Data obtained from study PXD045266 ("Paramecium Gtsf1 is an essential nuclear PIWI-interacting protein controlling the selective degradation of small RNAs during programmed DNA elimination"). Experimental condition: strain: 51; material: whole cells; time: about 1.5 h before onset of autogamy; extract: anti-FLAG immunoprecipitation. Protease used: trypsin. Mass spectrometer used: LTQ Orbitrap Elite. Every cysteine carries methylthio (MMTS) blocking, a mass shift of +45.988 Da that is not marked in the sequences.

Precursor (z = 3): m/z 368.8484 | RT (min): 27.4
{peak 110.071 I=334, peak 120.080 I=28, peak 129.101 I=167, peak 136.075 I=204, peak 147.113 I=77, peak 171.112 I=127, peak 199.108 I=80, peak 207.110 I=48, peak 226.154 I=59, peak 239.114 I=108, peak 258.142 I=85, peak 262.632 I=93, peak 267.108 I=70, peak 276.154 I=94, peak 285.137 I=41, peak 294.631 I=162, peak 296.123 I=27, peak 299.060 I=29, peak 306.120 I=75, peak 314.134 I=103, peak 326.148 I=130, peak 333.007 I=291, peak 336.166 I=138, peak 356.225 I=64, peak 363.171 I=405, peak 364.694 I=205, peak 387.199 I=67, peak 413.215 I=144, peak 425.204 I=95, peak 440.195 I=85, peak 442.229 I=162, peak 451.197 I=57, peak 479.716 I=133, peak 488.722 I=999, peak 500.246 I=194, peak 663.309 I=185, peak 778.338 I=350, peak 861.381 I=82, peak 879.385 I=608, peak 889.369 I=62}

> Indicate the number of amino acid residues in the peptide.
Its length is 9 residues.

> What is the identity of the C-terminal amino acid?
That is lysine (K).

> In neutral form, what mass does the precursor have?
First m/z − 1.00728, then × 3: 1103.523 Da.

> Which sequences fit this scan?
KPTDYSHEK
Conf.: high

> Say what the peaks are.
110.071: Imm-H, 129.101: y(1)-H2O, 136.075: Imm-Y, 147.113: y(1), 171.112: int. PT-CO, 199.108: int. PT, 207.110: y(3)++, 226.154: b(2), 239.114: int. HE-CO, 258.142: y(2)-H2O, 267.108: int. HE, 276.154: y(2), 296.123: int. PTD-H2O, 314.134: int. PTD, 326.148: y(8)+++, 363.171: p-NH3+++, 413.215: y(3), 425.204: b(4)-NH3, 440.195: y(7)++, 442.229: b(4), 479.716: b(8)++, 488.722: y(8)++, 500.246: y(4), 663.309: y(5), 778.338: y(6), 861.381: y(7)-H2O, 879.385: y(7)